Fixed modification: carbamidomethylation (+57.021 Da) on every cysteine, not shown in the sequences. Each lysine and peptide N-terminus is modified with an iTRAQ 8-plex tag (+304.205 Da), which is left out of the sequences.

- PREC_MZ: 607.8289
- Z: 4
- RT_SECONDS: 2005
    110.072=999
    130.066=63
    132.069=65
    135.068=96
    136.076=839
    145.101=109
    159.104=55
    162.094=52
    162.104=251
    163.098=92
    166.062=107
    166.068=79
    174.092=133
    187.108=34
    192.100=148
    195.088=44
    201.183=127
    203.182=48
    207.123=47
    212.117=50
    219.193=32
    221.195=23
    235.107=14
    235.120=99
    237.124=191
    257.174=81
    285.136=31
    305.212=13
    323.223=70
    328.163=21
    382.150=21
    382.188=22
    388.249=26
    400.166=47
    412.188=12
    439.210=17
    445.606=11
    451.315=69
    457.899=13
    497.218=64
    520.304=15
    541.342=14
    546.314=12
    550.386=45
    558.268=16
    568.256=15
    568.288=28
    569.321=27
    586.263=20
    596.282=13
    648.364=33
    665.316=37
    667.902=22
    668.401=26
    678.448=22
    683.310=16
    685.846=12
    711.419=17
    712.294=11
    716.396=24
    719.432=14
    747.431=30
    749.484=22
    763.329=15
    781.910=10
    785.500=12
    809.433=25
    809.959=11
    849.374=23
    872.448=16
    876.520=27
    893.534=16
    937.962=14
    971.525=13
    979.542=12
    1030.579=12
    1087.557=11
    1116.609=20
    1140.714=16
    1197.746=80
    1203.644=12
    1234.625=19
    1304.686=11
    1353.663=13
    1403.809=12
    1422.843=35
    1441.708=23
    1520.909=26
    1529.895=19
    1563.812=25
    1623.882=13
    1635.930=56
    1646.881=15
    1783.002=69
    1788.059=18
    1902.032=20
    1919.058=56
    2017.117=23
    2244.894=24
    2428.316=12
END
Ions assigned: 451.315: y1 | 550.386: y2 | 678.448: y3 | 749.484: y4 | 893.534: y6 | 1030.579: y7 | 569.321: b2 | 716.396: b3 | 876.520: y6-17 | 382.188: internal-FPH | 596.282: internal-PHFDV | 683.310: internal-PHFDVS | 110.072: immonium H | 136.076: immonium Y | 305.212: intact tag
Hits:
1. TYFPHFDVSHGSAQVK (secure)
PTMs: only the fixed ones; Monoisotopic mass: 2427.2797 Da; Mass error: +2.8 ppm; Intensity explained: 38%; Bond coverage: 8 of 15

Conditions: The sample is from Mus musculus. The study seeks proteins that bind SOD1 oligomers (trimers) in mouse tissues. Purified SOD1 proteins were coupled to magnetic beads and used as bait in pull-downs from wild-type mouse brain, spinal cord and skeletal muscle lysates, and bound proteins were identified by mass spectrometry; the runs here cover spinal cord and skeletal muscle pull-downs with two SOD1 mutant baits. Tissue homogenized for total protein; purified SOD1 dimer/trimer proteins covalently linked to magnetic carboxyl beads for pull-down; bound proteins eluted and identified by MALDI TOF/TOF mass spectrometry (5800 TOF/TOF), results processed in Scaffold. Sample details: genotype: wild type; material: skeletal muscle; extract: bead-bound proteins from SOD1 pull-down. The digest was prepared with trypsin. The peptides were measured on 5800 TOF/TOF.